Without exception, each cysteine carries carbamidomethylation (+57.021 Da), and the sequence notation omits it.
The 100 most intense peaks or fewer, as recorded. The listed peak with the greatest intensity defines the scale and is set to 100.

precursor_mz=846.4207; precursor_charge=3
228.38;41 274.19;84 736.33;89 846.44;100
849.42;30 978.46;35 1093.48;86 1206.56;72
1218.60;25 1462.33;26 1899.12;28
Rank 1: IGKFEEADGGTLLLDEISEMDVR
How sure: 90%
Mods: none; Molecular formula: C109H177N27O40S; Explained intensity: 68%; Species: Caulobacter vibrioides; Neutral mass: 2536.240 Da; Residues the ladder does not order: I1-L12, S18-D21, V22-R23
What each peak is:
274.19  y2
736.33  y6
849.42  y7
978.46  y8
1093.48  y9
1206.56  y10
1218.60  b12

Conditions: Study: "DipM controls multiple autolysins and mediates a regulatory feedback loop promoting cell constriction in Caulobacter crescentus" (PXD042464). Sample origin: Caulobacter vibrioides. Sample details: strain: NA1000 derivative; material: cells; extract: anti-FLAG co-immunoprecipitation after formaldehyde crosslinking. Proteins were digested with trypsin. Tandem mass spectra were obtained on Q Exactive Plus by means of HCD fragmentation.